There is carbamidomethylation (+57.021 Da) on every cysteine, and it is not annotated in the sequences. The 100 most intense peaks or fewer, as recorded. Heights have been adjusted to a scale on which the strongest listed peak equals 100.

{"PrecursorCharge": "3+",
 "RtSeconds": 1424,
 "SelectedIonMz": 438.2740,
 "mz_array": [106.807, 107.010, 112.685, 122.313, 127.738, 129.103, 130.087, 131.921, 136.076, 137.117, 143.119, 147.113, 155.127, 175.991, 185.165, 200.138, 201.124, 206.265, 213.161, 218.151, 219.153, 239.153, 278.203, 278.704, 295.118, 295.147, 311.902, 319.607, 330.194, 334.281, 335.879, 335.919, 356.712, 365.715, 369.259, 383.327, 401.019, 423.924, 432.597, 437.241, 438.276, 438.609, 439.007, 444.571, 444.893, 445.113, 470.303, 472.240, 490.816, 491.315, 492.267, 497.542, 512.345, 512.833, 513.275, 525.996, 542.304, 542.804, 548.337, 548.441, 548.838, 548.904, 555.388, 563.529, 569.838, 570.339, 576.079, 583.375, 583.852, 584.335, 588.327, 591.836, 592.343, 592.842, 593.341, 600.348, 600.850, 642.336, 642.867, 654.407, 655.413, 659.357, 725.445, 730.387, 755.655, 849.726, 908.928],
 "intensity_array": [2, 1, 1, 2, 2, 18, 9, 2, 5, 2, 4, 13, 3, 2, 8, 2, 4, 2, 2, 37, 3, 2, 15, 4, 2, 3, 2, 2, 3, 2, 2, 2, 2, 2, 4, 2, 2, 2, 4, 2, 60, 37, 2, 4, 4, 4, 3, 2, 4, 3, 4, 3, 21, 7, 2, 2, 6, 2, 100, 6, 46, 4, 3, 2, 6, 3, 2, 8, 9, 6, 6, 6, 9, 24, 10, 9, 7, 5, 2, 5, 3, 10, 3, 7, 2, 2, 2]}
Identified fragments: 147.113 y1, 218.151 y2, 588.327 y5, 659.357 y6, 330.194 y6^2, 730.387 y7, 365.715 y7^2, 600.348 y11^2, 213.161 b2, 369.259 b3, 470.303 b4, 583.375 b5, 654.407 b6, 725.445 b7, 490.816 b9^2, 548.337 b10^2, 583.852 b11^2, 129.103 y1-H2O, 130.087 y1-NH3, 200.138 y2-H2O, 201.124 y2-NH3, 472.240 y4-NH3, 642.336 y6-NH3, 356.712 y7-H2O^2, 542.304 y10-NH3^2, 591.836 y11-NH3^2, 185.165 a2, 555.388 a5, 432.597 p-NH3^3, 438.276 p^3, 219.153 y2 iso1, 438.609 p^3 iso1, 491.315 b9^2 iso1, 542.804 y10-NH3^2 iso1, 548.838 b10^2 iso1, 592.343 y11-NH3^2 iso1, 600.850 y11^2 iso1, 655.413 b6 iso1
Assignment: LVRTLAAVRDAK
Match probability: 99%
Could also be: none
Mods: none
Chemical formula: C57H105N19O16
Error: +1.1 ppm
Share of listed intensity explained: 70%
Backbone bonds with an ion: 10 of 11
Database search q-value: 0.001
Source protein: Large ribosomal subunit protein uL10 (rplJ, P0A7J5)
Species: Escherichia coli
Precursor neutral mass: 1311.800 Da

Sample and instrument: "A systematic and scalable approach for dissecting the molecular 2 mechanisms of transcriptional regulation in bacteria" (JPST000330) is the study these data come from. The sample comes from Escherichia coli. Proteolysis: trypsin. Fragment spectra were generated by HCD and measured on LTQ Orbitrap Elite.